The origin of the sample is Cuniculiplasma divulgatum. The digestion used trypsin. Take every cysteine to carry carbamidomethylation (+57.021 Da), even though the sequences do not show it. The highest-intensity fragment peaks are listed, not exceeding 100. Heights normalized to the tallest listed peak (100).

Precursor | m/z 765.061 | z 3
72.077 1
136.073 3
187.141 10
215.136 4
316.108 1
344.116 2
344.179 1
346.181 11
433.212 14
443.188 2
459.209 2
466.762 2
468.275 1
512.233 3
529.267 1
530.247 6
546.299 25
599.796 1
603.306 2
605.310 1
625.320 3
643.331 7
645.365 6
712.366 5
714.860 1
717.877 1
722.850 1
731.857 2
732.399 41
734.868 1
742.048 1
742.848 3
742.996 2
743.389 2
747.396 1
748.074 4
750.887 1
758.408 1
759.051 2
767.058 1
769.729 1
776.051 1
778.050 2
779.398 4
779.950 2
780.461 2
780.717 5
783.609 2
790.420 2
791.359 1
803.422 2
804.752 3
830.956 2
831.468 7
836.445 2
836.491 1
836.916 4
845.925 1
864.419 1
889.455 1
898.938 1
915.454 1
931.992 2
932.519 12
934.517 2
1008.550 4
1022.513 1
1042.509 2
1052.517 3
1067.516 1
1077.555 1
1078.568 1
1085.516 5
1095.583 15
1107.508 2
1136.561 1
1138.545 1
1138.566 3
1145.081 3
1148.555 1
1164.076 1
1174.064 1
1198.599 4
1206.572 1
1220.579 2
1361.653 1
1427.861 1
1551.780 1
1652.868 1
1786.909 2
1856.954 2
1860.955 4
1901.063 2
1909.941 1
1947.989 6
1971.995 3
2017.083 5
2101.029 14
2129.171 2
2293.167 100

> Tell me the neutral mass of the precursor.
2292.161 Da, where the mass equals 3 times (m/z − 1.00728).

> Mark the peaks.
immonium Y = 136.073, a2 = 187.141, b2 = 215.136, b3 = 344.179, y3 = 346.181, y4 = 433.212, internal-VNND = 443.188, b4 = 459.209, y9++ = 466.762, b5-H2O = 512.233, y5-NH3 = 529.267, b5 = 530.247, y5 = 546.299, b6-H2O = 625.320, b6 = 643.331, y6 = 645.365, y7 = 732.399, prec-H2O+++ = 759.051, y8 = 831.468, y9 = 932.519, b10-H2O = 1067.516, y10-H2O = 1077.555, y10-NH3 = 1078.568, b10 = 1085.516, y10 = 1095.583, b11 = 1198.599, b12 = 1361.653, y14 = 1551.780, b17 = 1860.955, b18 = 1947.989, b20-H2O = 2101.029, prec = 2293.167

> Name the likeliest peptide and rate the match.
TIEDAIVNNDLYTVSVLSGNR [99%]

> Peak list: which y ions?
y3, y4, y5, y6, y7, y8, y9, y10 and y14.